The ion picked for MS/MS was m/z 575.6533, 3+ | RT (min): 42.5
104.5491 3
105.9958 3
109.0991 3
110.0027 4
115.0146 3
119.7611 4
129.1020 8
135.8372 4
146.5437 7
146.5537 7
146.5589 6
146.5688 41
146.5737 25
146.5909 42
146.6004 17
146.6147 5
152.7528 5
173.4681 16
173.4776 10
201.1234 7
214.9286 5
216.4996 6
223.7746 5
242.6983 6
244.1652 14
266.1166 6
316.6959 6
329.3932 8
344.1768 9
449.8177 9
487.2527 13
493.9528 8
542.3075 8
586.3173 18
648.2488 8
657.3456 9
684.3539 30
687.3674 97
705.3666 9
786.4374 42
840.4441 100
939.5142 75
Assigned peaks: 129.1020 = y1-H2O+; 201.1234 = internal VT; 244.1652 = y2+; 487.2527 = y4+; 586.3173 = y5+; 684.3539 = b6+; 687.3674 = y6+; 786.4374 = y7+; 840.4441 = b8+; 939.5142 = b9+
Hits:
1. KPSEIEVGVVTVENPK	0.90
PTMs: none
Explained intensity: 57%
Bonds covered: 7 of 15
Protein: Proteasome subunit alpha type-6 (PSMA6, P60900)
Species: Homo sapiens
Observed mass: 1723.938 Da

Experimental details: The origin of the sample is Homo sapiens. Sample conditions: material: B lymphoblastoid cells (EBV-transformed), HLA-DQ8 immunopurified peptides; extract: anti-HLA-DQ immunoaffinity, acid elution. A protease was not used on the sample before the peptides were measured. MS used: Orbitrap Fusion.